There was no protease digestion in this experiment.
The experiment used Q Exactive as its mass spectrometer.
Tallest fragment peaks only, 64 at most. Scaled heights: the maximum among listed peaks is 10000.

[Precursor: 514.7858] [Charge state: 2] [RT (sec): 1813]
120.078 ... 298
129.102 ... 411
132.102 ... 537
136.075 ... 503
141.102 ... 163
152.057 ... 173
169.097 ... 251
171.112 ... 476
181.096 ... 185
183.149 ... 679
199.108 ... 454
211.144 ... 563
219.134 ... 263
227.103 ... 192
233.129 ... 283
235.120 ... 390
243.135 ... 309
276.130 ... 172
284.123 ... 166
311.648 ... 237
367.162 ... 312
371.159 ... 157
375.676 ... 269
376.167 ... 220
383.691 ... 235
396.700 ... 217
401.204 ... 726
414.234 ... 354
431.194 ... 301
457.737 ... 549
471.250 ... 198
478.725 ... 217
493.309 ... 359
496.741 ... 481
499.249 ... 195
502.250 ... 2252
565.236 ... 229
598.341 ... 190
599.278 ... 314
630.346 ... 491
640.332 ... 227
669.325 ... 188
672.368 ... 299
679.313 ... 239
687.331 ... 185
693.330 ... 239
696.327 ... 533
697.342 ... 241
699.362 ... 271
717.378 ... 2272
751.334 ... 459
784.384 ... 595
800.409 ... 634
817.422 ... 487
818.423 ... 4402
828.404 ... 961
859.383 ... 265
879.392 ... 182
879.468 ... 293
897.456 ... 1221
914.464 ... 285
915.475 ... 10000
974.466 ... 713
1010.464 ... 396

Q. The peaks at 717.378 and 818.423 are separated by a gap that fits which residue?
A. Here the gap is 101.045, a match for threonine (T) with its residue mass of 101.048.

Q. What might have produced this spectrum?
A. LPTSKPEGSL, confident, 99%

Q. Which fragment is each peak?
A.
132.102 y1
219.134 y2
502.250 y5
630.346 y6
717.378 y7
818.423 y8
915.475 y9
211.144 b2
699.362 y7-18
800.409 y8-18
401.204 y8-17^2
183.149 a2
171.112 internal-PT-28
181.096 internal-PT-18
199.108 internal-PT
227.103 internal-PE
284.123 internal-PEG
414.234 internal-PTSK
640.332 internal-PTSKPE

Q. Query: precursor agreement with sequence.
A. The m/z should be 514.7848 in theory, so the error is +2.0 ppm.

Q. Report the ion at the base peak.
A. Peak m/z 915.475 -> y9: the last 9 residues (PTSKPEGSL), charge 1+.

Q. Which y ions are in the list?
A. y1, y2, y5, y6, y7, y8 and y9.

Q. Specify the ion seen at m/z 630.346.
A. The annotation at m/z 630.346 is y6, which stands for the last 6 residues (KPEGSL), charge 1+.